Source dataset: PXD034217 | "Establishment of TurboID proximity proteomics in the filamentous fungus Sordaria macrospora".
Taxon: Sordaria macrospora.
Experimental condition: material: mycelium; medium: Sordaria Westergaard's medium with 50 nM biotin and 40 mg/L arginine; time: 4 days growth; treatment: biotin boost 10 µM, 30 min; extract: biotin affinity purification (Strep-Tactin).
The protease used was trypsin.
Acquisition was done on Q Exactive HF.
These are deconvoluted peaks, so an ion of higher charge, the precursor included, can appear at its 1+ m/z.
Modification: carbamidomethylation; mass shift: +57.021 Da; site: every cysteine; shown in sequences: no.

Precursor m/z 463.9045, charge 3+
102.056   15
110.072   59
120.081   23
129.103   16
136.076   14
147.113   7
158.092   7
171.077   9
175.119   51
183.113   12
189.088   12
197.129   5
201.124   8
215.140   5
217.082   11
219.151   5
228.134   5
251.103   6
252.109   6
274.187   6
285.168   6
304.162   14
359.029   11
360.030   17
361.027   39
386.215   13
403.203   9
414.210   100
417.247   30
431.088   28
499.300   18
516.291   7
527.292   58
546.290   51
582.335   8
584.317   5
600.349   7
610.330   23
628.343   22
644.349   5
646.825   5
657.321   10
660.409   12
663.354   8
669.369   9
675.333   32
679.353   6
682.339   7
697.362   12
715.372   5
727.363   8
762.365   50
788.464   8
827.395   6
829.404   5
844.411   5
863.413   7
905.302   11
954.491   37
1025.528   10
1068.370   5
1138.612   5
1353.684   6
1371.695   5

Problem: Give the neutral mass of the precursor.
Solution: Computed: 1388.692 Da. Method: (m/z − 1.00728) × 3.

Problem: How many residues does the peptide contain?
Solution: The peptide is 12 residues long.

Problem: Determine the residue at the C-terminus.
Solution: The residue is arginine (R).

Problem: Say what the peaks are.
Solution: 175.119: y1 +R; 304.162: y2 +E; 417.247: y3 +L; 546.290: y4 +E; 675.333: y5 +E; 762.365: y6 +S; 863.413: y7 +T; 285.168: b3 +RAG; 414.210: b4 +E; 527.292: b5 +L; 628.343: b6 +T; 715.372: b7 +S; 844.411: b8 +E; 158.092: y1-NH3; 657.321: y5-H2O; 610.330: b6-H2O; 697.362: b7-H2O; 827.395: b8-NH3; 386.215: a4; 499.300: a5; 600.349: a6; 171.077: int TS-H2O; 189.088: int TS; 197.129: int LT-H2O; 215.140: int LT; 217.082: int SE; 102.056: E immonium

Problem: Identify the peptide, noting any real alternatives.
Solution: RAGELTSEELER (prob. 99%)